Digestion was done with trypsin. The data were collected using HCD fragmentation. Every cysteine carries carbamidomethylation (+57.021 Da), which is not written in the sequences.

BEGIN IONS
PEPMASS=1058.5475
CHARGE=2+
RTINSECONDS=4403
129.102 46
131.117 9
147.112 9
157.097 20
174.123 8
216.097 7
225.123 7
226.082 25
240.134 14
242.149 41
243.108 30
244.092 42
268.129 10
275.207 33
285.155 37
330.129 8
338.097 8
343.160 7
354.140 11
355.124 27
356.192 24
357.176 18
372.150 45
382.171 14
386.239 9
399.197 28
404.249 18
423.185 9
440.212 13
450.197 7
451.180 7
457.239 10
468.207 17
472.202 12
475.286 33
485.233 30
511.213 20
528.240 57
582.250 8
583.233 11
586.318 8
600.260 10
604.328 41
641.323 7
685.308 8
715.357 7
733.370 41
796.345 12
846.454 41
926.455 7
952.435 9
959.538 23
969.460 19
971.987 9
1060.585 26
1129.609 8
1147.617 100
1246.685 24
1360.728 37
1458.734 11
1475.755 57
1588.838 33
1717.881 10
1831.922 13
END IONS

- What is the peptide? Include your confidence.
  [Carbamyl]-LQNELDNVSTLLEEAEKK (near certain)

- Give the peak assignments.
  1147.617 (y10), 1475.755 (y13), 528.240 (b4), 129.102 (a1), 372.150 (internal-QNE), 244.092 (internal-NE), 846.454 (y7), 733.370 (y6), 604.328 (y5), 1360.728 (y12), 285.155 (b2), 1588.838 (y14), 475.286 (y4), 275.207 (y2), 485.233 (internal-QNEL), 243.108 (internal-QN), 399.197 (b3), 1060.585 (y9), 226.082 (internal-NE-18), 1246.685 (y11), 959.538 (y8), 157.097 (b1), 511.213 (b4-17), 969.460 (b8), 357.176 (internal-NEL), 404.249 (y3), 382.171 (b3-17), 1831.922 (y16), 472.202 (internal-NELD), 354.140 (internal-QNE-18), 1458.734 (y13-17), 1717.881 (y15), 268.129 (b2-17), 386.239 (y3-18), 971.987 (y17-17^2), 952.435 (b8-17), 147.112 (y1), 586.318 (y5-18), 330.129 (internal-EEA), 1129.609 (y10-18), 343.160 (internal-LDN), 715.357 (y6-18), 216.097 (internal-NE-28), 641.323 (b5)

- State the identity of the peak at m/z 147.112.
  m/z 147.112 is assigned as y1, that is, the last residue (K), charge 1+.

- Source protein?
  Myosin-10 (MYH10, P35580), residues 1285 to 1302.

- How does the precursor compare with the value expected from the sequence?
  The m/z should be 1058.5420 in theory, so the error is +5.2 ppm.